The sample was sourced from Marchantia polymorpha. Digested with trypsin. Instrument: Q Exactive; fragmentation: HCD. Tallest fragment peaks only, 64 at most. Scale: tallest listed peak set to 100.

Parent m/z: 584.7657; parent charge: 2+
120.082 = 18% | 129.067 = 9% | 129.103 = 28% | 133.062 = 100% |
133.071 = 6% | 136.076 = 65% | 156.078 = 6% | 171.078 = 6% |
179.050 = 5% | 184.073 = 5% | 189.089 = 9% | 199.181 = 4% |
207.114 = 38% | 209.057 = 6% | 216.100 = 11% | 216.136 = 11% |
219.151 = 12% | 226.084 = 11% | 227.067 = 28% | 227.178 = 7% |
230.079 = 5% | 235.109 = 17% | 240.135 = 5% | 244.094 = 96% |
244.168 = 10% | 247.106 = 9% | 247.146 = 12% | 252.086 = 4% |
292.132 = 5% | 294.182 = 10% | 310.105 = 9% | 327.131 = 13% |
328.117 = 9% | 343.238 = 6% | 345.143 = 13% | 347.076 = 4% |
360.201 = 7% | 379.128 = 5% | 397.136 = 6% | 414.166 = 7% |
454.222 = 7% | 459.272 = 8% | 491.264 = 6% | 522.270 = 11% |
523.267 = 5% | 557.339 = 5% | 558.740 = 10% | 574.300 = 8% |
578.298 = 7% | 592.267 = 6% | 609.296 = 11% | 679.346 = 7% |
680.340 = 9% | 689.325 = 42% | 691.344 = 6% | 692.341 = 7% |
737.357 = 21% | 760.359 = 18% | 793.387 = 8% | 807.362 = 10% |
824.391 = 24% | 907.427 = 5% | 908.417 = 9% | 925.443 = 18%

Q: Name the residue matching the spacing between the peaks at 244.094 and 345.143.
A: The residue matching the gap of 101.049 is threonine (T), residue mass 101.048.

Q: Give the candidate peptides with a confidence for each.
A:
#1 DQTSGASKFNN (99%)

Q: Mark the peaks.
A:
120.08  immonium F
129.07  internal GA
133.06  y1
171.08  internal TS-H2O
189.09  internal TS
216.10  a2
216.14  internal SK
226.08  b2-H2O
227.07  b2-NH3
230.08  y2-NH3
244.09  b2
247.11  y2
327.13  b3-H2O
328.12  b3-NH3
345.14  b3
414.17  b4-H2O
454.22  y9-H2O 2+
522.27  y4
609.30  y5
680.34  y6
737.36  y7
807.36  y8-NH3
824.39  y8
907.43  y9-H2O
908.42  y9-NH3
925.44  y9

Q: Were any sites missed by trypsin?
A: 1 missed: after K8.

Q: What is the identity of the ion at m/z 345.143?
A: mz=345.143; ion=b3; description=the first 3 residues (DQT), charge 1+